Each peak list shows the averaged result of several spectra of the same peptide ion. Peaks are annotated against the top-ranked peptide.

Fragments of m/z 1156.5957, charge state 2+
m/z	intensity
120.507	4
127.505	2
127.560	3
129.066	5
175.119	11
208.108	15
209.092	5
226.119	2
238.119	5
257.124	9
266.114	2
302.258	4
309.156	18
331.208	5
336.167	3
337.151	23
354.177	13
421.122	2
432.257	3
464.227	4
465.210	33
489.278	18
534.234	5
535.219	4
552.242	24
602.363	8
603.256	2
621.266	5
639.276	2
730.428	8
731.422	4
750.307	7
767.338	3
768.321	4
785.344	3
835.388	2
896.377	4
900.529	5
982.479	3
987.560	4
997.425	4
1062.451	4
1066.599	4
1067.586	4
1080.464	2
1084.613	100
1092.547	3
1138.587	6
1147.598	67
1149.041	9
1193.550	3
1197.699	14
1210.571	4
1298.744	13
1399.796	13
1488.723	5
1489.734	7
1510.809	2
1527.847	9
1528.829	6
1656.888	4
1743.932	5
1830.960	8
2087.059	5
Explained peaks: {"y1+": 175.119, "y3+": 331.208, "y4+": 432.257, "y5+": 489.278, "y6+": 602.363, "y7+": 730.428, "y9+": 900.529, "y10+": 987.560, "y11+": 1084.613, "y12+": 1197.699, "y13+": 1298.744, "y14+": 1399.796, "y15+": 1527.847, "y16+": 1656.888, "y17+": 1743.932, "y18+": 1830.960, "y21+": 2087.059, "b2+": 226.119, "b4+": 354.177, "b8+": 785.344, "y11-H2O+": 1066.599, "y11-NH3+": 1067.586, "b2-H2O+": 208.108, "b2-NH3+": 209.092, "b3-NH3+": 266.114, "b4-H2O+": 336.167, "b4-NH3+": 337.151, "b5-H2O+": 464.227, "b5-NH3+": 465.210, "b6-NH3+": 552.242, "b7-NH3+": 639.276, "b8-H2O+": 767.338, "b8-NH3+": 768.321, "b9-NH3+": 896.377, "b10-NH3+": 997.425, "b12-H2O+": 1210.571, "parent-H2O++": 1147.598, "internal-GA": 129.066, "internal-GAQ": 257.124, "y7+ isotope": 731.422, "y15+ isotope": 1528.829}
Candidates, best first:
1) QPGAQSSEQTTLPSGLQIGTGVR (confidence 99%)
Modified residues: none
Formula: C96H162N30O36
Calculated mass: 2311.1768 Da
Bonds covered: 18 of 22

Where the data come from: Source species: Escherichia coli. Peptides were fragmented with HCD.